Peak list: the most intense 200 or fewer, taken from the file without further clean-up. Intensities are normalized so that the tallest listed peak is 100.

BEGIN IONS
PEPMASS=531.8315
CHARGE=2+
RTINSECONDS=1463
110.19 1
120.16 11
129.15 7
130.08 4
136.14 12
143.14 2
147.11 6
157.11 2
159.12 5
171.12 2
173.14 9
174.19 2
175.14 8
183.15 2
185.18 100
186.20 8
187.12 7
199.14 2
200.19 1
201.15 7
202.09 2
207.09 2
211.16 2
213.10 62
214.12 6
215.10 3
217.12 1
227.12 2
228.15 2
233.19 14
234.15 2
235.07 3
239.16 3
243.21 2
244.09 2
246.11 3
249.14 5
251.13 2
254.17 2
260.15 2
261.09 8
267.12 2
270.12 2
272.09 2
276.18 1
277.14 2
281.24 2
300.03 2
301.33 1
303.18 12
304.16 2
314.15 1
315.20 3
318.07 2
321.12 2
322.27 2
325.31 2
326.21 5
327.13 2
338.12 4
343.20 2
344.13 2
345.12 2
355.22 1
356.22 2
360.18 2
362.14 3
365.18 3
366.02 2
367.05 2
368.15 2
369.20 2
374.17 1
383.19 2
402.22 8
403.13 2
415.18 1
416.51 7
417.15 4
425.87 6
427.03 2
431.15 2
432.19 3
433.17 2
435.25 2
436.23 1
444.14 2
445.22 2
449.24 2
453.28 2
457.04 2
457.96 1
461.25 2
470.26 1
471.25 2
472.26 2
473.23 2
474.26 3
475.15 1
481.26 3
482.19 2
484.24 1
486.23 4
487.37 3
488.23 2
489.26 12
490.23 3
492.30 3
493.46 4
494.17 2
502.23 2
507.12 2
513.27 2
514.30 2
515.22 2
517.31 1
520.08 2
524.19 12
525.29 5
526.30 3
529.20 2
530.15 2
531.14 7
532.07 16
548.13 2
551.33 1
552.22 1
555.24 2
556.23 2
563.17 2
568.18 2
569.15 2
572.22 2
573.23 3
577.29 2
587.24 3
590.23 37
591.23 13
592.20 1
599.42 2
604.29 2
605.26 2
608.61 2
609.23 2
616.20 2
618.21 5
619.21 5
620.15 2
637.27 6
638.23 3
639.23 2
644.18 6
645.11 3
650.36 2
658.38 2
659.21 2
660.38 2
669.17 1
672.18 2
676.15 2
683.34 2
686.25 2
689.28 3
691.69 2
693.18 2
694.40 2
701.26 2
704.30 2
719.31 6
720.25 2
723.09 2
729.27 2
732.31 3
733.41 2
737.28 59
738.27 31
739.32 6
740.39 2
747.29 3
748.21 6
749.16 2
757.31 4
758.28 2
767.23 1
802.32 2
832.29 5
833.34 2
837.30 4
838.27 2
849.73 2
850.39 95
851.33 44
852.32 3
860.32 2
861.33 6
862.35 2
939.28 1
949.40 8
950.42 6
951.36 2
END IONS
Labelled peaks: 147.11 (y1) | 246.11 (y2) | 303.18 (y3) | 402.22 (y4) | 489.26 (y5) | 590.23 (y6) | 737.28 (y7) | 850.39 (y8) | 213.10 (b2) | 326.21 (b3) | 473.23 (b4) | 572.22 (y6-H2O) | 573.23 (y6-NH3) | 719.31 (y7-H2O) | 556.23 (b5-H2O) | 185.18 (a2) | 120.16 (imm F) | 403.13 (y4 isotope) | 490.23 (y5 isotope) | 591.23 (y6 isotope) | 738.27 (y7 isotope) | 851.33 (y8 isotope)
Assignment: LVIFTSVGVK (prob. 0.99)
Theoretical neutral mass: 1061.6485 Da | Precursor error: -0.0 ppm | Share of listed intensity explained: 50% | Bond coverage: 8 of 9 | Organism: Drosophila melanogaster | Precursor neutral mass: 1061.648 Da

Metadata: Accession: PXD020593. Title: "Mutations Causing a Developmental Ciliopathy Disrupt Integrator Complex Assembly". The study covers Drosophila melanogaster and Homo sapiens. Digestion enzyme: trypsin. The peptides were measured on Orbitrap Fusion. Fragments were measured at unit resolution, so match them within 0.5 m/z.